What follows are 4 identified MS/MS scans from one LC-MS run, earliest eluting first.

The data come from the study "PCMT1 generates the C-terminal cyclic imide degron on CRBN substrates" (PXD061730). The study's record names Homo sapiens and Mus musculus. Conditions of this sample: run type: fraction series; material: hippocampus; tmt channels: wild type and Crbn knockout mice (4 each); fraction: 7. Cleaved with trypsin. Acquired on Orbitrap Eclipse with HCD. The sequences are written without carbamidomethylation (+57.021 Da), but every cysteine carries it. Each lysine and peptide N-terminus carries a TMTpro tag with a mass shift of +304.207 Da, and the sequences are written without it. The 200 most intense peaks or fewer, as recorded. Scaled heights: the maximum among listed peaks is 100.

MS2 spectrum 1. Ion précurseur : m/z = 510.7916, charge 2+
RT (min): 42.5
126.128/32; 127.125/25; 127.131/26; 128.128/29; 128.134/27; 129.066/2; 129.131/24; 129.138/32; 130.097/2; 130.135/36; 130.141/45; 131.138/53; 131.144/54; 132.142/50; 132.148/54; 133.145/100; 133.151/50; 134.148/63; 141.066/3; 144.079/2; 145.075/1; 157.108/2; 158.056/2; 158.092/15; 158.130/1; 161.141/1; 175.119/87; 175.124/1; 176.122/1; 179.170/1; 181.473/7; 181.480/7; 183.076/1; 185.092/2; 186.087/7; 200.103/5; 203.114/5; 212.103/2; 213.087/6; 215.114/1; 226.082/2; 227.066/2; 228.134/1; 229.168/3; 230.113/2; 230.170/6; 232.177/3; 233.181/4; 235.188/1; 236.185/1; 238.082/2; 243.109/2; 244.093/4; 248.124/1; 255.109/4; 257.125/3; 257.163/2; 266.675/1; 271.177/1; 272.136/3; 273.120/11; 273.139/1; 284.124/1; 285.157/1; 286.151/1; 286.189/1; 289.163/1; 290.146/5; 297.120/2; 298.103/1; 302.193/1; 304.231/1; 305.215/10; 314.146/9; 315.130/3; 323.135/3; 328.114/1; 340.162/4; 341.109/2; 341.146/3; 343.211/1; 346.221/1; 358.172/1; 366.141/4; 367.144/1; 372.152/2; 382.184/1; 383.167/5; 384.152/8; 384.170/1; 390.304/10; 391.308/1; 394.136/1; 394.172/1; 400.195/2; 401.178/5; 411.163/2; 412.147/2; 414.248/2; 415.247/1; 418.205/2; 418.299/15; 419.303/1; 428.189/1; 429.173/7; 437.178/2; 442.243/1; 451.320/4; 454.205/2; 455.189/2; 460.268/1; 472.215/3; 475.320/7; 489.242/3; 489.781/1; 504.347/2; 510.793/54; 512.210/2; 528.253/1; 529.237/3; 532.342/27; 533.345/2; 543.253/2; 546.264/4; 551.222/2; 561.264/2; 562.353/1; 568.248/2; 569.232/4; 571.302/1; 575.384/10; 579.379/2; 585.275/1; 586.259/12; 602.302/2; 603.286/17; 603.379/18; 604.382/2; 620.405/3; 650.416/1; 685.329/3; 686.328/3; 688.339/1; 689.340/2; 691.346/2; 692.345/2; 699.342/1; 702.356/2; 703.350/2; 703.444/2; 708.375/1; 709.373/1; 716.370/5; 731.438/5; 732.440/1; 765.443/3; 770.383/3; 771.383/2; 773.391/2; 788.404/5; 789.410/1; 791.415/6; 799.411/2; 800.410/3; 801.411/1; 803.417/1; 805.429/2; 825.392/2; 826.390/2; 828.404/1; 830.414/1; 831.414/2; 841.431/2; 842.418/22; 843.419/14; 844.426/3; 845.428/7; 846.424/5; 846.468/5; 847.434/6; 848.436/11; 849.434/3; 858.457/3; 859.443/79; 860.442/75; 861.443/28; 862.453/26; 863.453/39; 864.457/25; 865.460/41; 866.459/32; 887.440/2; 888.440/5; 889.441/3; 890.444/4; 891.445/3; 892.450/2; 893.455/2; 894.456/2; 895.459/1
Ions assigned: reporter (133.145) | y1 (175.119) | reporter (134.148) | parent²⁺ (510.793) | reporter (132.148) | reporter (131.144) | reporter (131.138) | reporter (132.142) | reporter (133.151) | reporter (130.141) | reporter (130.135) | reporter (129.138) | reporter (126.128) | reporter (128.128) | reporter (128.134) | b3 (532.342) | reporter (127.131) | reporter (127.125) | reporter (129.131) | b4 (603.379) | y6 (603.286) | b1 (418.299) | y1-NH3 (158.092) | y6-NH3 (586.259) | y2-NH3 (273.120) | a1 (390.304) | whole tag (305.215) | a4 (575.384) | internal GGAQ (314.146) | b2 (475.320) | internal GGA (186.087) | y3-NH3 (401.178) | b5 (731.438) | y2 (290.146) | b6 (846.468) | y5 (546.264) | y2-H2O (272.136) | y4-NH3 (472.215) | internal GAQ (257.125) | internal AQN(+0.98) (315.130) | y4 (489.242) | y5-NH3 (529.237) | y3 (418.205) | b3 isotope (533.345) | y1-H2O (157.108) | internal GAQN(+0.98) (372.152) | a5 (703.444) | a3 (504.347) | b4 isotope (604.382) | y3-H2O (400.195) | y2-H2O isotope (273.139) | b1 isotope (419.303) | y1 isotope (176.122) | b5 isotope (732.440) | a1 isotope (391.308)
Call: IGGAQN(+0.98)R, almost certain, 99%
Calculated monoisotopic mass: 1019.5684 Da; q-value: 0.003

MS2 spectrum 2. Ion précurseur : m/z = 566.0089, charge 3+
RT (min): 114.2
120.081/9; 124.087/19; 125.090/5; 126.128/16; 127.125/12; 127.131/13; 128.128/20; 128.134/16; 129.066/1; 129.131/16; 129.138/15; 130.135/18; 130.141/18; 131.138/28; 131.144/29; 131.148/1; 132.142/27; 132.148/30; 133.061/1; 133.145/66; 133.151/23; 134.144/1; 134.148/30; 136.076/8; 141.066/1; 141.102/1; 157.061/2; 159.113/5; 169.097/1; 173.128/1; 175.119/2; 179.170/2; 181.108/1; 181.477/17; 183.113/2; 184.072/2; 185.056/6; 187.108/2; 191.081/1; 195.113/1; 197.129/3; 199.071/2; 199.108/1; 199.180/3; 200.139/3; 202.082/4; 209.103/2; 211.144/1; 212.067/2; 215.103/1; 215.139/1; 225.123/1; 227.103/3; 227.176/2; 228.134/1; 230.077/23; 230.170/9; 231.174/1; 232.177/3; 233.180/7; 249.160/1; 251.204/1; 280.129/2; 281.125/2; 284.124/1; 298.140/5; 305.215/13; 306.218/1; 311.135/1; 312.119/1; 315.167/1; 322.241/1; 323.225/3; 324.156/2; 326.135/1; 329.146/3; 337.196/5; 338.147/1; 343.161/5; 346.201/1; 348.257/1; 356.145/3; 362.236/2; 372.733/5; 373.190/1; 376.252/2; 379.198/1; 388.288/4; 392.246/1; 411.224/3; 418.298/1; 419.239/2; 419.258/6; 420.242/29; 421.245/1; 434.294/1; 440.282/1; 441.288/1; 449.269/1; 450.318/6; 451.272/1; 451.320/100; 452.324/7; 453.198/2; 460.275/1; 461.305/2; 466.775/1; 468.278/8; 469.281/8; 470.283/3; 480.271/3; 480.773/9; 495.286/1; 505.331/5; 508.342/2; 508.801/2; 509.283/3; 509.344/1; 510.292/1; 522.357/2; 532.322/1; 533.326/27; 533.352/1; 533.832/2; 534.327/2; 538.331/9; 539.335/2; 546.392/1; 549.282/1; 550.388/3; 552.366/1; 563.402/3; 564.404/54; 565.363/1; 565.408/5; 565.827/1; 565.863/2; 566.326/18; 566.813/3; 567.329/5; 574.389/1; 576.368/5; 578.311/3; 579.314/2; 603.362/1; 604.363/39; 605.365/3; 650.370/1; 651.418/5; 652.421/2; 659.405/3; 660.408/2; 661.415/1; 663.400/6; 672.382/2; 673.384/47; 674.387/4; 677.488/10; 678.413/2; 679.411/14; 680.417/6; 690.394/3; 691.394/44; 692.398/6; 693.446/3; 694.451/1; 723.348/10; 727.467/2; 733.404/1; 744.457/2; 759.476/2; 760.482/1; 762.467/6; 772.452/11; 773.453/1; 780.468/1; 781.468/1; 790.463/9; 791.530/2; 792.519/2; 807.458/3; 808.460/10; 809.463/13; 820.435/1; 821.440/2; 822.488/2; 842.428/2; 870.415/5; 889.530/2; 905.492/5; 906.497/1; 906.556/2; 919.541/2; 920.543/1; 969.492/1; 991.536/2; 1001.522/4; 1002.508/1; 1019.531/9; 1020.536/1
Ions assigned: y1 (451.320) | reporter (133.145) | y2 (564.404) | b4-H2O (673.384) | b4 (691.394) | b3 (604.363) | reporter (132.148) | reporter (134.148) | b1 (420.242) | reporter (131.144) | reporter (131.138) | b2 (533.326) | reporter (132.142) | reporter (133.151) | internal N(+0.98)N (230.077) | reporter (128.128) | reporter (130.141) | reporter (130.135) | reporter (129.131) | reporter (126.128) | reporter (128.134) | reporter (129.138) | whole tag (305.215) | reporter (127.131) | reporter (127.125) | b5-H2O (772.452) | y3 (677.488) | b5 (790.463) | b7 (1019.531) | y1 isotope (452.324) | a4 (663.400) | a5 (762.467) | b4 isotope (692.398) | a2 (505.331) | a3 (576.368) | internal SV-CO (159.113) | internal N(+0.98)NL (343.161) | y2 isotope (565.408) | b6 (905.492) | b7-H2O (1001.522) | internal N(+0.98)N-CO (202.082) | b4-H2O isotope (674.387) | internal VN(+0.98)N (329.146) | b3 isotope (605.365) | internal LL-CO (199.180) | internal NL-CO (200.139) | b2 isotope (534.327) | internal SV (187.108) | y5-NH3 (889.530) | y5 (906.556) | y4 (791.530) | internal LL (227.176) | a7 (991.536) | b5-H2O isotope (773.453) | y1-NH3 (434.294) | whole tag isotope (306.218) | internal VN(+0.98) (215.103) | reporter (131.148) | b6 isotope (906.497) | internal NL (228.134) | reporter (134.144) | a1 (392.246) | internal SV-H2O (169.097) | b1 isotope (421.245) | b7-NH3 (1002.508) | y2-H2O (546.392) | b7 isotope (1020.536)
Call: DLASVN(+0.98)NLLK, highly likely, 90%; or DLASVNN(+0.98)LLK, less likely, 5%
Calculated monoisotopic mass: 1695.0064 Da; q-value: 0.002

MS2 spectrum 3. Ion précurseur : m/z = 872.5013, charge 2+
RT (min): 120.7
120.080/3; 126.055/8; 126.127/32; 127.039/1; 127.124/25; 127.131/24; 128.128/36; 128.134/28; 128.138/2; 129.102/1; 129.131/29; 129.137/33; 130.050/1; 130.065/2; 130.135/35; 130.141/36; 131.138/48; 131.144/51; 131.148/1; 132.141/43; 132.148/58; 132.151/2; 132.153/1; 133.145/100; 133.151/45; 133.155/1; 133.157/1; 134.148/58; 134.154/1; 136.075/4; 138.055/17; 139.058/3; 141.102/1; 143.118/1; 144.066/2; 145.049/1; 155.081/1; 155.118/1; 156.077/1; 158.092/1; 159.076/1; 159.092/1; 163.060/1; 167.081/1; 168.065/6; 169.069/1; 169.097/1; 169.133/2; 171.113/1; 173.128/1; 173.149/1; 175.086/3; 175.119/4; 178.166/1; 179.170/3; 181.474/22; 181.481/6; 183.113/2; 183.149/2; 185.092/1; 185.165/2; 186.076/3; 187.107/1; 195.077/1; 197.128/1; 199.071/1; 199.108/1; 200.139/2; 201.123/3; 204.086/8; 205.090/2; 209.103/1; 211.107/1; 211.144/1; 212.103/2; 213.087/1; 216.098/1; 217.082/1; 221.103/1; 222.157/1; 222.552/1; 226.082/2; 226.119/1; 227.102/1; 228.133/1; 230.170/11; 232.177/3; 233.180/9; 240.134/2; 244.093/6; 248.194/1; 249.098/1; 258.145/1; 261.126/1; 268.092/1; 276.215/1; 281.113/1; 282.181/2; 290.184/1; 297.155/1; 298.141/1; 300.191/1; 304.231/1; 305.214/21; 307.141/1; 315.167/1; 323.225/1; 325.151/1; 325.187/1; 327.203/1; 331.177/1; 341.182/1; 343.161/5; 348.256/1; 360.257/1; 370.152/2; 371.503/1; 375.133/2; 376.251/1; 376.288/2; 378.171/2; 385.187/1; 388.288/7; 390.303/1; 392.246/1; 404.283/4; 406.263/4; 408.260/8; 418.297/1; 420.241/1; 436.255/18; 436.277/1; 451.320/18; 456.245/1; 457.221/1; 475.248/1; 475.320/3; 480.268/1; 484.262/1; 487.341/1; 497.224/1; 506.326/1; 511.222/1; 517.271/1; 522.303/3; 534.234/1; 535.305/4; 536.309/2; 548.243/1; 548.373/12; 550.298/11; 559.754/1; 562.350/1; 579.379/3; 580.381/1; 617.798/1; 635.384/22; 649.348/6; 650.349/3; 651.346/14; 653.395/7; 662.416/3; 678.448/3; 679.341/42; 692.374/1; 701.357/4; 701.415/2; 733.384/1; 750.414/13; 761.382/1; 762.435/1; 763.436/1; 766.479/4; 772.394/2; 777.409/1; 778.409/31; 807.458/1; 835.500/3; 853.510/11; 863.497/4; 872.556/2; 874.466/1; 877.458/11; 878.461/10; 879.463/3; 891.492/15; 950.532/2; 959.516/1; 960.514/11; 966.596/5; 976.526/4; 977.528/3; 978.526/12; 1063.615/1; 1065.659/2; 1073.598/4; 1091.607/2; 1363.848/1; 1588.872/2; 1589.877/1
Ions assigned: reporter (133.145) | reporter (134.148) | reporter (132.148) | reporter (131.144) | reporter (131.138) | reporter (133.151) | reporter (132.141) | b3 (679.341) | reporter (130.141) | reporter (128.128) | reporter (130.135) | reporter (129.137) | reporter (126.127) | b4 (778.409) | reporter (129.131) | reporter (128.134) | reporter (127.124) | reporter (127.131) | y2-H2O (635.384) | whole tag (305.214) | b1 (436.255) | y1 (451.320) | b5 (891.492) | a3 (651.346) | a4 (750.414) | b6 (978.526) | b2 (550.298) | y4 (853.510) | b6-H2O (960.514) | a1 (408.260) | y2 (653.395) | internal NE (244.093) | y5 (966.596) | internal NEV (343.161) | parent-H2O²⁺ (863.497) | b7-H2O (1073.598) | y3 (766.479) | internal IS (201.123) | a2 (522.303) | y4-H2O (835.500) | internal IS-H2O (183.113) | reporter (132.151) | reporter (128.138) | a6 (950.532) | b7 (1091.607) | internal NE-H2O (226.082) | y6 (1065.659) | internal VIS-H2O (282.181) | b4-NH3 (761.382) | internal NEV-H2O (325.151) | W immonium (159.092) | b5-NH3 (874.466) | reporter (131.148) | reporter (132.153) | reporter (133.157) | reporter (134.154) | internal IS-CO (173.128) | a7 (1063.615) | internal VIS (300.191) | reporter (133.155) | internal NE-CO (216.098) | internal NEVI (456.245)
Call: MNEVISLW(+15.99)K, highly likely, 90%
Calculated monoisotopic mass: 1742.9886 Da; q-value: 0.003

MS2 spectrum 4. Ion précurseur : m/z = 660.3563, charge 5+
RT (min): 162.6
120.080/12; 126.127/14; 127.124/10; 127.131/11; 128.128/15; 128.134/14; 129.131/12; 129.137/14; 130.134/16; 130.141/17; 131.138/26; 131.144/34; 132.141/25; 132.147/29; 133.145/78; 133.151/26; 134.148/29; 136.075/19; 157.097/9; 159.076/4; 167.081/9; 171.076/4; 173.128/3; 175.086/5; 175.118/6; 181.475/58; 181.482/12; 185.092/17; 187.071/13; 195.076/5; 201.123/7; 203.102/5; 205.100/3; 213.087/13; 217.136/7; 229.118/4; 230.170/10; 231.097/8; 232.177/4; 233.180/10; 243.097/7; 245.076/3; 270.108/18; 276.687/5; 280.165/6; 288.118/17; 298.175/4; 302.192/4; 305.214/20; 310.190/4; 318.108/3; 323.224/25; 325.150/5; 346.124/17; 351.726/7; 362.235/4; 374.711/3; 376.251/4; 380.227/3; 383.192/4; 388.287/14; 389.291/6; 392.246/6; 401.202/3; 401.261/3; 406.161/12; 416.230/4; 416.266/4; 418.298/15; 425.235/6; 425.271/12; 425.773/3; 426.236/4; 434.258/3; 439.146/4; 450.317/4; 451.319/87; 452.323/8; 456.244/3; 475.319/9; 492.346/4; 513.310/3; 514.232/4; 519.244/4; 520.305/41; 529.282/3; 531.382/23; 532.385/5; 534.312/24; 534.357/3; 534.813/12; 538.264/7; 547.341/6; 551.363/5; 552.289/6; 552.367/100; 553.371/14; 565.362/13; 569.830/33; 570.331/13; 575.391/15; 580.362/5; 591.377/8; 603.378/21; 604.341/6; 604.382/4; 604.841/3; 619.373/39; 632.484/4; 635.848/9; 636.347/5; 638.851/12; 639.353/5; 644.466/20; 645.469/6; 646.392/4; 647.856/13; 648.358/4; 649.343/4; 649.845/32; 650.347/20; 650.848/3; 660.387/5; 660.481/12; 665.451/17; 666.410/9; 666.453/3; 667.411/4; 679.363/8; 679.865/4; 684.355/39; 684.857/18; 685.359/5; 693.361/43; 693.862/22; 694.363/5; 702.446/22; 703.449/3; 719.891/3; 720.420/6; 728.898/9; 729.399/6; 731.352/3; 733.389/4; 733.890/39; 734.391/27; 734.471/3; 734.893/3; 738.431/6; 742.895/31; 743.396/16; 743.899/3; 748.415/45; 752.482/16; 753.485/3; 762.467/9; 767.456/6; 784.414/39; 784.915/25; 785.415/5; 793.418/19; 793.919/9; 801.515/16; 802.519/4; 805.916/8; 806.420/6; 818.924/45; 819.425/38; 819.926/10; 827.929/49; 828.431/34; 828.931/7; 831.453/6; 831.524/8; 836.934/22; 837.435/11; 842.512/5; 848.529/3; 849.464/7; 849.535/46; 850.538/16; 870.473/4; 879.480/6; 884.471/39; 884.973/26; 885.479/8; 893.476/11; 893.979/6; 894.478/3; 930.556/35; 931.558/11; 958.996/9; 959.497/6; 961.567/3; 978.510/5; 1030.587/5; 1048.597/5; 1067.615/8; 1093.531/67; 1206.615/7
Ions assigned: y2 (552.367) | y1 (451.319) | reporter (133.145) | b13-H2O²⁺ (827.929) | y5 (849.535) | b10²⁺ (693.361) | b10-H2O²⁺ (684.355) | b11-H2O²⁺ (733.890) | b12-H2O²⁺ (784.414) | b14-H2O²⁺ (884.471) | b6 (930.556) | reporter (131.144) | b13-H2O²⁺ isotope (828.431) | b8²⁺ (569.830) | b9²⁺ (649.845) | b11²⁺ (742.895) | reporter (134.148) | reporter (132.147) | b11-H2O²⁺ isotope (734.391) | b14-H2O²⁺ isotope (884.973) | reporter (133.151) | reporter (131.138) | reporter (132.141) | b12-H2O²⁺ isotope (784.915) | b7²⁺ (534.312) | b4 (702.446) | b10²⁺ isotope (693.862) | b13²⁺ (836.934) | b3 (603.378) | b9²⁺ isotope (650.347) | whole tag (305.214) | b12²⁺ (793.418) | internal GET-H2O (270.108) | b10-H2O²⁺ isotope (684.857) | internal PS (185.092) | y3 (665.451) | reporter (130.141) | internal GET (288.118) | b5 (801.515) | b11²⁺ isotope (743.396) | y4 (752.482) | reporter (130.134) | y5 isotope (850.538) | reporter (128.128) | reporter (129.137) | y2 isotope (553.371) | reporter (126.127) | reporter (128.134) | internal ET-H2O (213.087) | b8²⁺ isotope (570.331) | internal GE (187.071) | reporter (129.131) | b7²⁺ isotope (534.813) | y5²⁺ (425.271) | reporter (127.131) | b13²⁺ isotope (837.435) | b14²⁺ (893.476) | b6 isotope (931.558) | reporter (127.124) | internal PS-H2O (167.081) | b2 (475.319) | b12²⁺ isotope (793.919) | internal PS-CO (157.097) | b15²⁺ (958.996) | b14-H2O²⁺ 2nd isotope (885.479) | y1 isotope (452.323) | internal ET (231.097) | b7 (1067.615) | y5-H2O (831.524) | internal VT (201.123) | b13-H2O²⁺ 2nd isotope (828.931) | b15²⁺ isotope (959.497) | b14²⁺ isotope (893.979) | internal PSI-H2O (280.165) | y2²⁺ (276.687) | internal ET-CO (203.102) | b12-H2O²⁺ 2nd isotope (785.415) | b10-H2O²⁺ 2nd isotope (685.359) | b10²⁺ 2nd isotope (694.363) | b3 isotope (604.382) | b5 isotope (802.519) | internal GE-CO (159.076) | internal PSI (298.175) | b1 (362.235) | internal VE (229.118) | y5-H2O²⁺ (416.266) | y4 isotope (753.485) | b11²⁺ 2nd isotope (743.899) | b4 isotope (703.449) | b9²⁺ 2nd isotope (650.848) | y5²⁺ isotope (425.773) | y2-H2O (534.357) | internal VT-CO (173.128) | internal QVVE (456.244) | y3 isotope (666.453) | y4-H2O (734.471) | b14²⁺ 2nd isotope (894.478) | b11-H2O²⁺ 2nd isotope (734.893) | internal LGET (401.202)
Call: GLQVVEHACSVTSLMLGETMPSITK as its M+1 isotope, almost certain, 99%
Calculated monoisotopic mass: 3295.7475 Da; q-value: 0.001; Protein's organism: Mus musculus